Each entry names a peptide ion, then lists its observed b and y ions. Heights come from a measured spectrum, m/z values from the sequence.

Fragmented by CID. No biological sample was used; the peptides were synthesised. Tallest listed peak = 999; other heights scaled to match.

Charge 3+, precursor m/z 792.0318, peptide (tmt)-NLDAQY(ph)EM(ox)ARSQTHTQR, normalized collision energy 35
541.284 : 10 "y4";
542.784 : 10 "y9++";
572.324 : 80 "b3";
616.302 : 20 "y10++";
642.332 : 10 "y5";
643.361 : 10 "b4";
680.823 : 10 "y11++";
759.336 : 200 "b10++";
771.420 : 999 "b5";
857.422 : 20 "y7";
901.886 : 70 "y14++";
959.399 : 10 "y15++";
1100.488 : 10 "b16++"

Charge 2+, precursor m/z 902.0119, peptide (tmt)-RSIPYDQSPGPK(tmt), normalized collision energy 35
376.276 : 20 "y1";
386.271 : 30 "b1";
473.328 : 130 "y2";
530.350 : 50 "y3";
586.387 : 80 "b3";
609.322 : 10 "y9++";
627.403 : 400 "y4";
714.435 : 80 "y5";
842.493 : 400 "y6";
846.503 : 30 "b5";
957.520 : 30 "y7";
961.530 : 999 "b6";
1089.589 : 40 "b7";
1176.621 : 90 "b8";
1217.636 : 170 "y9";
1330.720 : 50 "y10";
1417.752 : 30 "y11"

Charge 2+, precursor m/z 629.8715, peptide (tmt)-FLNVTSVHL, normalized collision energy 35
269.161 : 490 "y2";
368.229 : 40 "y3";
377.239 : 30 "b1";
455.261 : 50 "y4";
490.323 : 40 "b2";
556.309 : 90 "y5";
564.324 : 909 "b8++";
604.366 : 140 "b3";
703.434 : 160 "b4";
769.420 : 20 "y7";
804.482 : 150 "b5";
882.504 : 20 "y8";
891.514 : 290 "b6";
990.582 : 999 "b7"

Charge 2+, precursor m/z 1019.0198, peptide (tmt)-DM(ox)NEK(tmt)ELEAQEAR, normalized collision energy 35
574.294 : 599 "y5";
816.421 : 400 "y7";
846.925 : 999 "y12++";
1302.721 : 200 "y9";
1463.745 : 200 "b8"

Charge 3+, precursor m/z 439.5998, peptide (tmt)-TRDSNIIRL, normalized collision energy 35
288.203 : 10 "y2";
301.677 : 40 "b3++";
401.287 : 30 "y3";
402.214 : 999 "b5++";
458.756 : 40 "b6++";
514.371 : 10 "y4";
515.298 : 40 "b7++";
715.446 : 10 "y6"